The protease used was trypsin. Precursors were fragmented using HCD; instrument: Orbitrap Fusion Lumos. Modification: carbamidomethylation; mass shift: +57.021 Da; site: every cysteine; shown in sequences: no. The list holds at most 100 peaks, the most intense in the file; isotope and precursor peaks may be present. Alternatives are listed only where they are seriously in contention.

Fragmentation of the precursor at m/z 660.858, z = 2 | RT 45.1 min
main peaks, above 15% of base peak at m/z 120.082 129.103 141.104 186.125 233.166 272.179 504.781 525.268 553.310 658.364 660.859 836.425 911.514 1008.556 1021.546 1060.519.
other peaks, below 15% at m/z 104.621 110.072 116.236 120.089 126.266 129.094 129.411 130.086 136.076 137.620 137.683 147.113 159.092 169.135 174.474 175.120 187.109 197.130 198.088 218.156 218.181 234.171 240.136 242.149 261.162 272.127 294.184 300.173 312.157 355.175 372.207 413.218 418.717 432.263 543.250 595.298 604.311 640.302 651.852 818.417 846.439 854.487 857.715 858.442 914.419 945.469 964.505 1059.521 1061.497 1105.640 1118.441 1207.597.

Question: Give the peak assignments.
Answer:
y1 +K: 147.113
y2 +F: 294.184
y5 +SGS: 525.268
y6 +D: 640.302
y8 +PV: 836.425
y8++: 418.717
y9 +K: 964.505
y10 +G: 1021.546
y11 +W: 1207.597
y11++: 604.311
b2 +IW: 300.173
y1-H2O: 129.103
y1-NH3: 130.086
y8-H2O: 818.417
y11-H2O++: 595.298
a2: 272.179
precursor-H2O++: 651.852
precursor++: 660.859
internal PVD: 312.157
internal WGK: 372.207
internal PVDSGS: 543.250
imm. F: 120.082
imm. W: 159.092

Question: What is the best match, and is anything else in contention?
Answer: IWGKPVDSGSFK (0.99)

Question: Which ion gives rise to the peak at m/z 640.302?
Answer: m/z: 640.302 | Ion: y6 | Description: the last 6 residues (DSGSFK), charge 1+

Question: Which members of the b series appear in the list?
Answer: b2.

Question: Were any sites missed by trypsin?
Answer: No.

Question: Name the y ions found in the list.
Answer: y1, y2, y5, y6, y8, y9, y10 and y11.